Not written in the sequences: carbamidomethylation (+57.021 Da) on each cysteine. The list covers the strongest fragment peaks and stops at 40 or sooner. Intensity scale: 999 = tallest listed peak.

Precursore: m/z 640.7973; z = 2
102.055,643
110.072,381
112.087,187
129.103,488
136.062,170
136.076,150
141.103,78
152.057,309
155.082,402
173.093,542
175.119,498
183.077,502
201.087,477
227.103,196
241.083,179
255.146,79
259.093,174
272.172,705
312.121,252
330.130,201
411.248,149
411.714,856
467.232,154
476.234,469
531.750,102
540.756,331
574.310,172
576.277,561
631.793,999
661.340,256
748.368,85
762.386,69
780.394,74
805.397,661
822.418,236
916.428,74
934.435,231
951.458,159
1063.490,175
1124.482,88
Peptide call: EAEEGSSYRPR
Certainty: 0.99
PTMs: none
Matched intensity: 81%
Bonds covered: 6 of 10
Source protein: RRM domain-containing protein (NCU00707, Q7SET9)
Protein positions: 254-264
Protein's organism: Neurospora crassa
Measured neutral mass: 1279.580 Da
Explained peaks:
| m/z | ion |
|---|---|
| 175.119 | y1 |
| 272.172 | y2 |
| 822.418 | y7 |
| 411.714 | y7++ |
| 951.458 | y8 |
| 476.234 | y8++ |
| 540.756 | y9++ |
| 576.277 | y10++ |
| 201.087 | b2 |
| 330.130 | b3 |
| 255.146 | y2-NH3 |
| 411.248 | y3-NH3 |
| 574.310 | y4-NH3 |
| 661.340 | y5-NH3 |
| 748.368 | y6-NH3 |
| 805.397 | y7-NH3 |
| 934.435 | y8-NH3 |
| 467.232 | y8-H2O++ |
| 1063.490 | y9-NH3 |
| 531.750 | y9-H2O++ |
| 183.077 | b2-H2O |
| 312.121 | b3-H2O |
| 102.055 | a1 |
| 173.093 | a2 |
| 631.793 | precursor-H2O++ |
| 241.083 | int. EE-H2O |
| 259.093 | int. EE |
| 112.087 | immonium R-NH3 |
| 136.076 | immonium Y |

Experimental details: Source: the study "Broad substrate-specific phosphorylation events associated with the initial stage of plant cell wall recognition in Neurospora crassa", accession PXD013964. The sample material stems from Neurospora crassa. The sample: strain: FGSC 2489; genotype: wild type; medium: Vogel's salts, pre-grown on 2% sucrose; treatment: D-galacturonic acid + L-rhamnose; dose: 1 mM each; time: 2 minute. Digested with trypsin. The measurements were made on Q Exactive.